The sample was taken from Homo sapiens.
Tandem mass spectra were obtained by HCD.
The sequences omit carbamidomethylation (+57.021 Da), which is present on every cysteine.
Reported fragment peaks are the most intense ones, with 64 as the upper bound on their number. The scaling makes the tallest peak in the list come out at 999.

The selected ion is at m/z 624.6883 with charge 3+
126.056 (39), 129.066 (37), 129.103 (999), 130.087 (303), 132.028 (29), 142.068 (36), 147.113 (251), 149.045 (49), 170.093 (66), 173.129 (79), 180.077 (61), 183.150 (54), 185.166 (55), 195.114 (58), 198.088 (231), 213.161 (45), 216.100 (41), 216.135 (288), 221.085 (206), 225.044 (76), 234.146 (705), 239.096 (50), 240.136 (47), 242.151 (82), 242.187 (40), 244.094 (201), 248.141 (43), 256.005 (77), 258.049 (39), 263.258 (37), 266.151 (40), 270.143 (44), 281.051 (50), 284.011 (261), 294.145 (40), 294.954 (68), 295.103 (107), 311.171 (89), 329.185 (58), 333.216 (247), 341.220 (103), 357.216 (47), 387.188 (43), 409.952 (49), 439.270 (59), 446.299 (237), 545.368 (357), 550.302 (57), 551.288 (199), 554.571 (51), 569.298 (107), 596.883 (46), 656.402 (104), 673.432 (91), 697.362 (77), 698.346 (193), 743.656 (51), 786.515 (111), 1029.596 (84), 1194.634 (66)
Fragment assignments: y1-18 at 129.10, y1-17 at 130.09, y1 at 147.11, internal VL-28 at 185.17, b2-18 at 198.09, internal VL at 213.16, b2 at 216.10, y2-18 at 216.14, y2 at 234.15, internal QL at 242.15, internal IK at 242.19, internal DQ at 244.09, b3-18 at 311.17, b3 at 329.19, y3 at 333.22, internal LQV at 341.22, internal KEE at 387.19, b4-18 at 439.27, y4 at 446.30, y5 at 545.37, b5-17 at 569.30, y6-17 at 656.40, y6 at 673.43, b6-18 at 697.36, b6-17 at 698.35, y7 at 786.52, y9 at 1029.60
Top candidate: QSIKEEKDQLQVLVSK, probability 0.99
Mods: none; Monoisotopic mass: 1871.0364 Da; Mass error: +3.6 ppm; Backbone bonds with an ion: 10 of 15; Residues whose order the peaks leave open: Q1-S2, K4-K7, D8-Q9